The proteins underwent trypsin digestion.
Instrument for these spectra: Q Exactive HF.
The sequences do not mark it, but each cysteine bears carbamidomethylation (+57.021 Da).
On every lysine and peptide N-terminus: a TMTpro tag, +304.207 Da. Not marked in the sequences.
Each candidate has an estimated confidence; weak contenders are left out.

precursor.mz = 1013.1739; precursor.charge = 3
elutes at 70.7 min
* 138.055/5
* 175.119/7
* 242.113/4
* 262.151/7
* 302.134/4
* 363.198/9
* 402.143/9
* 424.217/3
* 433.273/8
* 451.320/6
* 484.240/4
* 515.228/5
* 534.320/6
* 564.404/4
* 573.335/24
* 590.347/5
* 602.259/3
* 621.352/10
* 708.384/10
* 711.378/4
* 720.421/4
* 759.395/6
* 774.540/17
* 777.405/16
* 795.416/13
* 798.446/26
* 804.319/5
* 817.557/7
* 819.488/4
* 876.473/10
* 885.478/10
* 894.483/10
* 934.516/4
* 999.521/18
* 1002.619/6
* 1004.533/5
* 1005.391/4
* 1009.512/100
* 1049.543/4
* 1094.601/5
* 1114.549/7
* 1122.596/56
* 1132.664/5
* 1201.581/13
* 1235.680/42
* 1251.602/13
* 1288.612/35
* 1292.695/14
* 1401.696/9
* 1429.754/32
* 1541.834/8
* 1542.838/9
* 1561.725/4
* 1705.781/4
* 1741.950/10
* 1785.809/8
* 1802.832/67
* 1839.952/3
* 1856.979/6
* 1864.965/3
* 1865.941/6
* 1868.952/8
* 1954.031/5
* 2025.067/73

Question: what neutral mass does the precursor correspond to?
Computed: 3036.500 Da. Method: (m/z − 1.00728) × 3.

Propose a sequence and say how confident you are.
QTSSSVDIIPGSCISSN(+0.98)NSPQPLTSR
How sure: 98%

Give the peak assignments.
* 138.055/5 unassigned
* 175.119/7 y1
* 242.113/4 internal-PGS
* 262.151/7 y2
* 302.134/4 internal-SVD
* 363.198/9 y3
* 402.143/9 internal-PGSC
* 424.217/3 unassigned
* 433.273/8 b1
* 451.320/6 unassigned
* 484.240/4 unassigned
* 515.228/5 internal-PGSCI
* 534.320/6 b2
* 564.404/4 unassigned
* 573.335/24 y5
* 590.347/5 unassigned
* 602.259/3 internal-PGSCIS
* 621.352/10 b3
* 708.384/10 b4
* 711.378/4 unassigned
* 720.421/4 unassigned
* 759.395/6 unassigned
* 774.540/17 unassigned
* 777.405/16 b5-H2O
* 795.416/13 b5
* 798.446/26 y7
* 804.319/5 unassigned
* 817.557/7 unassigned
* 819.488/4 unassigned
* 876.473/10 b6-H2O
* 885.478/10 y8
* 894.483/10 b6
* 934.516/4 unassigned
* 999.521/18 y9
* 1002.619/6 unassigned
* 1004.533/5 unassigned
* 1005.391/4 unassigned
* 1009.512/100 b7
* 1049.543/4 unassigned
* 1094.601/5 a8
* 1114.549/7 y10
* 1122.596/56 b8
* 1132.664/5 unassigned
* 1201.581/13 y11
* 1235.680/42 b9
* 1251.602/13 unassigned
* 1288.612/35 y12
* 1292.695/14 unassigned
* 1401.696/9 y13
* 1429.754/32 unassigned
* 1541.834/8 unassigned
* 1542.838/9 unassigned
* 1561.725/4 y14
* 1705.781/4 y16
* 1741.950/10 unassigned
* 1785.809/8 y17-NH3
* 1802.832/67 y17
* 1839.952/3 unassigned
* 1856.979/6 unassigned
* 1864.965/3 unassigned
* 1865.941/6 unassigned
* 1868.952/8 unassigned
* 1954.031/5 unassigned
* 2025.067/73 unassigned